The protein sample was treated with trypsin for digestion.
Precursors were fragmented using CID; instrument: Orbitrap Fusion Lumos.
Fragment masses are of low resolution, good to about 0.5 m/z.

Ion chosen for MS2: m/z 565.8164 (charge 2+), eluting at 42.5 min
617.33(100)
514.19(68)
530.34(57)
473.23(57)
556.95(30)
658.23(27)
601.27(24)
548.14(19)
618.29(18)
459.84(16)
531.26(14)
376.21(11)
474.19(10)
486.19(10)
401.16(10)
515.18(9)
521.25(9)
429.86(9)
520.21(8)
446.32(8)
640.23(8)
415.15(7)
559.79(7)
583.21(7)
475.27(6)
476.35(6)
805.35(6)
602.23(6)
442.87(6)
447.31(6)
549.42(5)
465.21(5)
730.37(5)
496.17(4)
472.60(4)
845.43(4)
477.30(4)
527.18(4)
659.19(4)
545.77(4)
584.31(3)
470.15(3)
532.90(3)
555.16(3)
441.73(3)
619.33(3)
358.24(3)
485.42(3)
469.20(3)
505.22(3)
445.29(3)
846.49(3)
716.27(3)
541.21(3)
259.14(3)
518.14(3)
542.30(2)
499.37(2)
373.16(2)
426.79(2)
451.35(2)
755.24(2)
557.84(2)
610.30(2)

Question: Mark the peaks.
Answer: y_1 +K(tmt) at 376.21, y_2 +P at 473.23, y_3 +G at 530.34, y_4 +S at 617.33, y_5 +I at 730.37, y_6 +D at 845.43, b_4 at 401.16, b_5 +I at 514.19, b_6 +S at 601.27, b_7 +G at 658.23, b_8 +P at 755.24, y_1-H2O at 358.24, y_8-H2O^2+ at 521.25, b_5-H2O at 496.17, b_6-H2O at 583.21, b_7-H2O at 640.23, a_4 at 373.16, a_5 at 486.19, parent-H2O^2+ at 556.95, y_2 isotope at 474.19, b_5 isotope at 515.18, y_3 isotope at 531.26, b_6 isotope at 602.23, y_4 isotope at 618.29, b_7 isotope at 659.19, y_6 isotope at 846.49

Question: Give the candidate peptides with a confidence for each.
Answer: ADVDISGPK(tmt) 99%

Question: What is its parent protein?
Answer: Neuroblast differentiation-associated protein AHNAK (AHNAK, Q09666), residues 776 to 784.